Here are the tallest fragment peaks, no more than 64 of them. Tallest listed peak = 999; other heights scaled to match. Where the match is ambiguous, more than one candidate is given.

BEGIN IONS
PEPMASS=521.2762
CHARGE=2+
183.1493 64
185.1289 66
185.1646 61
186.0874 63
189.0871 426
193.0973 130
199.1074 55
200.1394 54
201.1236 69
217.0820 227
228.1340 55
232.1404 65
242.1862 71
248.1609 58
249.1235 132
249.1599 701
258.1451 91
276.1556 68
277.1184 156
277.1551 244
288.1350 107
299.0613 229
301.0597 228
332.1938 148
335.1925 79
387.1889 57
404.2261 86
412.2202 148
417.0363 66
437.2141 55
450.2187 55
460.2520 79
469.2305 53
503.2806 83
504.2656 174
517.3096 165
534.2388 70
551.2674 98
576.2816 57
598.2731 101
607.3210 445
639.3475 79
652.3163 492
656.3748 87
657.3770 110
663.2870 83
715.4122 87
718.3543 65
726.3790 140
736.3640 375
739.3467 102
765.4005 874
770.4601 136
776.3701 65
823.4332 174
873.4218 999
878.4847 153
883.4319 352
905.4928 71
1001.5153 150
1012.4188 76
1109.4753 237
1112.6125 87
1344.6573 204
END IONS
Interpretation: YLITTDSTK
Posterior probability: 99%
Close rivals: none close
Calculated monoisotopic mass: 1040.5390 Da
Mass error: -1.1 ppm
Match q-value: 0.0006
Organism: Saccharomyces cerevisiae
Measured neutral mass: 1040.538 Da
Marked peaks: y7 = 765.4005, a2 = 249.1599, y6 = 652.3163, b2 = 277.1551, y8 = 878.4847, y5 = 551.2674, y3 = 335.1925, y5-NH3 = 534.2388, y2 = 248.1609, y4 = 450.2187

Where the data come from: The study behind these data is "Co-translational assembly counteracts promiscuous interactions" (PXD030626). Taxonomy: Saccharomyces cerevisiae. Sample conditions: material: affinity pull-down eluate. Cleavage enzyme: trypsin. Acquisition instrument: Orbitrap Fusion Lumos. These are deconvoluted peaks, so an ion of higher charge, the precursor included, can appear at its 1+ m/z.